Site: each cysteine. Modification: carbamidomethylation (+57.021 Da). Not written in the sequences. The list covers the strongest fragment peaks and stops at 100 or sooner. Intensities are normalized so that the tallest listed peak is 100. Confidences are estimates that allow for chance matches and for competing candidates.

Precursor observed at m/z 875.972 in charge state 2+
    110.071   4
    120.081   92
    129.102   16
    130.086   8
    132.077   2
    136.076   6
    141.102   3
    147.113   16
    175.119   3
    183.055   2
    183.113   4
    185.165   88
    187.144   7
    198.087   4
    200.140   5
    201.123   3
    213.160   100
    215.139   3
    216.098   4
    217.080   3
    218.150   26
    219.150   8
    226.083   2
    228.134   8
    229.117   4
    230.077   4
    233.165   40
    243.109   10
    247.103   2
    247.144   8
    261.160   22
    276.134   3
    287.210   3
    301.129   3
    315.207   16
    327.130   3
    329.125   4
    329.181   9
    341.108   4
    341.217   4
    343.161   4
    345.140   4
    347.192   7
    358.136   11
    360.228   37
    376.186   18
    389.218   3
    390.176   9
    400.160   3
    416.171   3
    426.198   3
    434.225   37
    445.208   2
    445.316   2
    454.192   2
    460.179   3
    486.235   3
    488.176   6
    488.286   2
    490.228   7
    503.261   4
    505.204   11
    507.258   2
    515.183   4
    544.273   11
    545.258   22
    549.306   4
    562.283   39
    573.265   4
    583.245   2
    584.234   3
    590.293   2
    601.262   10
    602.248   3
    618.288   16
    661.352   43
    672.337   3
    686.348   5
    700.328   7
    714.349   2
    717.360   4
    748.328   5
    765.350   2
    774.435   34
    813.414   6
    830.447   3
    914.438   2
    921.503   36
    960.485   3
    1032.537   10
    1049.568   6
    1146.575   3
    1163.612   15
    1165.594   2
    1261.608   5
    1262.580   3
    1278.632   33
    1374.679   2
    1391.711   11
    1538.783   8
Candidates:
1) LVFLDNQFLVQSEAK - 99%
Modifications: none; Calculated mass: 1749.9301 Da; Intensity explained: 84%; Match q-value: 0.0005; Measured neutral mass: 1749.929 Da; Stretches of unproven order: L1-V2
Fragment ions:
120.081	imm. F
129.102	y1-18
130.086	y1-17
147.113	y1
185.165	a2
198.087	int(QS-18)
200.140	y2-18
201.123	y2-17
213.160	b2
216.098	int(QS)
217.080	int(SE)
218.150	y2
219.150	int(VF-28)
228.134	int(VQ)
229.117	int(LD)
230.077	int(DN)
233.165	int(FL-28)
243.109	int(NQ)
247.144	int(VF)
261.160	int(FL)
276.134	int(QF)
327.130	int(QSE-18)
329.181	y3-18
341.217	int(LVQ)
343.161	int(LDN)
345.140	int(QSE)
347.192	y3
358.136	int(DNQ)
360.228	b3
376.186	int(FLD)
389.218	int(QFL)
390.176	int(NQF)
434.225	y4
488.286	int(QFLV)
490.228	int(FLDN)
503.261	int(NQFL)
505.204	int(DNQF)
544.273	y5-18
545.258	y5-17
562.283	y5
661.352	y6
774.435	y7
813.414	b7-17
830.447	b7
921.503	y8
960.485	b8-17
1032.537	y9-17
1049.568	y9
1146.575	y10-17
1163.612	y10
1261.608	y11-17
1278.632	y11
1374.679	y12-17
1391.711	y12
1538.783	y13

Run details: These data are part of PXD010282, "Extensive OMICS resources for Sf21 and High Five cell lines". The study covers Spodoptera frugiperda and Trichoplusia ni. Sample conditions: strain: Sf21; material: cells; extract: tryptic peptides, high pH reversed-phase prefractionated; method: MaxQuant Andromeda peak list, HCD FTMS. Digestion enzyme: trypsin. Where isotope peaks gave a fragment's charge, it was converted to its singly charged m/z.